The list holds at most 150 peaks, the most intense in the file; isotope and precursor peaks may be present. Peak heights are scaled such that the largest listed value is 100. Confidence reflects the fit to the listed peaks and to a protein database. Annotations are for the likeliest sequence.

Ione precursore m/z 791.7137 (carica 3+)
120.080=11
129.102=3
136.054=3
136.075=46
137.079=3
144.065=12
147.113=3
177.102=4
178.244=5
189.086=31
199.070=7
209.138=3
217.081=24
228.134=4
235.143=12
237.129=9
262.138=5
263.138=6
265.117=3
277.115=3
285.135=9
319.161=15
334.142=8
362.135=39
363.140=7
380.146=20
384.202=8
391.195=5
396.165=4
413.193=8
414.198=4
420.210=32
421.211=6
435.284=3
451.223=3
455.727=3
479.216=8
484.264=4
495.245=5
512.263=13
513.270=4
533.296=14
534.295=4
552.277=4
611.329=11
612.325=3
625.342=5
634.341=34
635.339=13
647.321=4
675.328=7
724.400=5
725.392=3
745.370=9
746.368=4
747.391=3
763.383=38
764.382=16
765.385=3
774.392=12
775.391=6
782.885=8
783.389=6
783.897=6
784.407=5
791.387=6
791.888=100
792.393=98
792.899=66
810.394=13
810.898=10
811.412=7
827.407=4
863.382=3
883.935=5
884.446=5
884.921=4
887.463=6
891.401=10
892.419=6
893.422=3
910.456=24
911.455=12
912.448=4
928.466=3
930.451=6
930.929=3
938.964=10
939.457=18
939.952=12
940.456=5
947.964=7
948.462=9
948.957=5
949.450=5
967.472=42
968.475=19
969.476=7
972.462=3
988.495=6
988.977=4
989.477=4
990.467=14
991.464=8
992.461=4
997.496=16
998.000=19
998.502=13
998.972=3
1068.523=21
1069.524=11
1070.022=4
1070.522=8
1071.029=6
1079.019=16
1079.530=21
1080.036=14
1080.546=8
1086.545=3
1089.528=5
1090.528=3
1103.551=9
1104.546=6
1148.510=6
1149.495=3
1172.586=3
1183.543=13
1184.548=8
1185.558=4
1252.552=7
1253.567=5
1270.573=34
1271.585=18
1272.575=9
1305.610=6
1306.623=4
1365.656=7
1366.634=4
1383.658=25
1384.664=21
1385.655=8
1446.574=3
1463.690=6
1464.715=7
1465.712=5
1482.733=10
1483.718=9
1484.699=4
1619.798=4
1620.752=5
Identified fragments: 120.080 [F immonium] | 129.102 [y1-H2O] | 136.075 [Y immonium] | 137.079 [Y immonium isotope] | 147.113 [y1] | 189.086 [a2] | 199.070 [b2-H2O] | 217.081 [b2] | 228.134 [int(VQ)] | 235.143 [int(YV-CO)] | 262.138 [y2] | 263.138 [int(YV)] | 265.117 [int(TY)] | 285.135 [int(FH)] | 319.161 [y3] | 334.142 [int(GFE)] | 362.135 [b3-H2O] | 363.140 [b3-H2O isotope] | 380.146 [b3] | 384.202 [int(FHV)] | 391.195 [int(YVQ)] | 413.193 [int(QFH)] | 414.198 [int(QFH) isotope] | 420.210 [y4] | 421.211 [y4 isotope] | 455.727 [y8++] | 479.216 [b4] | 512.263 [int(VQFH)] | 513.270 [int(VQFH) isotope] | 533.296 [y5] | 534.295 [y5 isotope] | 552.277 [b9++] | 634.341 [y6] | 635.339 [y6 isotope] | 745.370 [y7-H2O] | 746.368 [y7-H2O isotope] | 763.383 [y7] | 764.382 [y7 isotope] | 765.385 [y7 2nd isotope] | 810.394 [y15++] | 810.898 [y15++ isotope] | 883.935 [y16++] | 891.401 [b7] | 910.456 [y8] | 911.455 [y8 isotope] | 938.964 [y17-H2O++] | 939.457 [y17-NH3++] | 939.952 [y17-NH3++ isotope] | 940.456 [y17-NH3++ 2nd isotope] | 947.964 [y17++] | 948.462 [y17++ isotope] | 948.957 [y17++ 2nd isotope] | 967.472 [y9] | 968.475 [y9 isotope] | 969.476 [y9 2nd isotope] | 972.462 [b8-H2O] | 988.495 [y18-H2O++] | 988.977 [y18-NH3++] | 989.477 [y18-NH3++ isotope] | 990.467 [b8] | 991.464 [b8 isotope] | 992.461 [b8 2nd isotope] | 997.496 [y18++] | 998.000 [y18++ isotope] | 998.502 [y18++ 2nd isotope] | 1068.523 [y10] | 1069.524 [y10 isotope] | 1070.522 [y10 2nd isotope] | 1079.019 [y19++] | 1079.530 [y19++ isotope] | 1080.036 [y19++ 2nd isotope] | 1080.546 [y19++ 3rd isotope] | 1086.545 [b9-NH3] | 1103.551 [b9] | 1104.546 [b9 isotope] | 1172.586 [b10-H2O] | 1183.543 [y11] | 1184.548 [y11 isotope] | 1185.558 [y11 2nd isotope] | 1252.552 [y12-H2O] | 1270.573 [y12] | 1271.585 [y12 isotope] | 1305.610 [b11] | 1306.623 [b11 isotope] | 1365.656 [y13-H2O] | 1366.634 [y13-NH3] | 1383.658 [y13] | 1384.664 [y13 isotope] | 1385.655 [y13 2nd isotope] | 1463.690 [b13] | 1464.715 [y14-H2O] | 1465.712 [y14-H2O isotope] | 1482.733 [y14] | 1619.798 [y15]
Peptide call: DTYVQFHVLSDTGFETLTGDK
Certainty: 0.99
Other candidates: none found
Modified residues: none | Theoretical neutral mass: 2372.1172 Da | Explained intensity: 67% | Bond coverage: 19 of 20 | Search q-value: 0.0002 | Residues whose order the peaks leave open: D1-T2

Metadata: Protein digestion was performed with trypsin. How were the ions fragmented? By HCD.